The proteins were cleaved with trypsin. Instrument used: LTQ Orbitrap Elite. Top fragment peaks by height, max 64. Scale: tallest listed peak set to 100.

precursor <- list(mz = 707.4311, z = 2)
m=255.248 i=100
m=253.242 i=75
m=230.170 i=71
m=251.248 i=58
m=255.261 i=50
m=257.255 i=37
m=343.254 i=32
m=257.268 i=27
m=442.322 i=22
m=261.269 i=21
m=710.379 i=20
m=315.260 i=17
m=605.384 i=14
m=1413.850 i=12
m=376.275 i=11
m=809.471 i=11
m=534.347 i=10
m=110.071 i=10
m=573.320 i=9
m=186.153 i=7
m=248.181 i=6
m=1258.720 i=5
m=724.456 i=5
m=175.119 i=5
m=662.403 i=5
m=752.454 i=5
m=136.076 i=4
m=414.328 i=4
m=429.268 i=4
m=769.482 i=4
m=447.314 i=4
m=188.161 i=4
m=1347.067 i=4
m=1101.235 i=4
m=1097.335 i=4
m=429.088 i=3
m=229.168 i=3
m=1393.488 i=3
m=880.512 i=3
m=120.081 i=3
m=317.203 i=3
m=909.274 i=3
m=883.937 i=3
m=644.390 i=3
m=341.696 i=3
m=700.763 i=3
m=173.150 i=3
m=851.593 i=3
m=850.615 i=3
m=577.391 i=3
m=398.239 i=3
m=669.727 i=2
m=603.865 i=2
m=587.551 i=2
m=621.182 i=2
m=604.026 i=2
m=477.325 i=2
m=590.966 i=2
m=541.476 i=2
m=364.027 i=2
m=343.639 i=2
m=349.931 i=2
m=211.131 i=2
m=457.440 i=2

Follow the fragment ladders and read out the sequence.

The 2+ precursor ion, m/z 707.4311, has neutral mass 1412.848 Da.

Stepping through the y ions from the C-terminus, beginning from water plus a proton (19.018):
y1 376.275: +357.257 = K(+229.16)
y2 477.325: +101.050 = T
y3 534.347: +57.022 = G
y4 662.403: +128.056 = Q
y5 809.471: +147.068 = F
Between the last y ion and the whole peptide (MH+): 604.38 = a gap of unknown composition

b series | from N-terminus | start H+ (1.007):
b1 343.254: +342.247 = L/I with the terminal +229.16
b2 442.322: +99.068 = V
b3 605.384: +163.062 = Y
b4 752.454: +147.070 = F
b5 880.512: +128.058 = Q
How far from the last b ion to MH+ minus water? 515.33 = a gap of unknown composition

Peptide matched to the spectrum: [TMT6plex]-LVYFQGTK[TMT6plex], computed mass 1412.843 Da. These steps cannot tell L from I.

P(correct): 0.99
Ion assignments: y1 = 376.275, y2 = 477.325, y3 = 534.347, y4 = 662.403, y5 = 809.471, b1 = 343.254, b2 = 442.322, b3 = 605.384, b4 = 752.454, b5 = 880.512, y4-H2O = 644.390, a1 = 315.260, a2 = 414.328, a3 = 577.391, a4 = 724.456, parent = 1413.850, imm F = 120.081, imm Y = 136.076, whole tag = 230.170